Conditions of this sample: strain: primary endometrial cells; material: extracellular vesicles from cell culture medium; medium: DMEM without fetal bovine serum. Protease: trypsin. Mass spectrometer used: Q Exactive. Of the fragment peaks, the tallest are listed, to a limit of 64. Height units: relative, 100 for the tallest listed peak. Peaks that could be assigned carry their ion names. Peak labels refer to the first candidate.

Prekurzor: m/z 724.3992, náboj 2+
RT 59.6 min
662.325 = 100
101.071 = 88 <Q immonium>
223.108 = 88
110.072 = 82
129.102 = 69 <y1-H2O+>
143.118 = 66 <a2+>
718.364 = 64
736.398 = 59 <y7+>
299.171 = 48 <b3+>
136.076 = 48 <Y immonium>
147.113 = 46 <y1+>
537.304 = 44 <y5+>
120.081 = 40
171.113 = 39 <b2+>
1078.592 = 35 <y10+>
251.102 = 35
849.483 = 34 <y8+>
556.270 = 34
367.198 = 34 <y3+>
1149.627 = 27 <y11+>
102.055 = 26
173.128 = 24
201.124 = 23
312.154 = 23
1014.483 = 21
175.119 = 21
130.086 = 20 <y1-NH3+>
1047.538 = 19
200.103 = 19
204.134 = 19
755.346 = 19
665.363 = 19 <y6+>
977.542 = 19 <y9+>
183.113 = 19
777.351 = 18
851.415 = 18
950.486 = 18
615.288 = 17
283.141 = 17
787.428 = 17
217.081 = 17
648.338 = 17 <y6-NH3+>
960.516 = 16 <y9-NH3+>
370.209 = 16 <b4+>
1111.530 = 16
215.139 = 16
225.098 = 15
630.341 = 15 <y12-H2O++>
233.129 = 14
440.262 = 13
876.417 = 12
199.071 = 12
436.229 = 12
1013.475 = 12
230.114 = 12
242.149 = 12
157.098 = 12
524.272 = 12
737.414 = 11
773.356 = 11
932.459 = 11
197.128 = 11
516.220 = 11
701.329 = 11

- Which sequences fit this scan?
  GLQATQLAQGLGYK (high, 99%)

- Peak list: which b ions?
  b2, b3 and b4.

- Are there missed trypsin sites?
  No missed sites.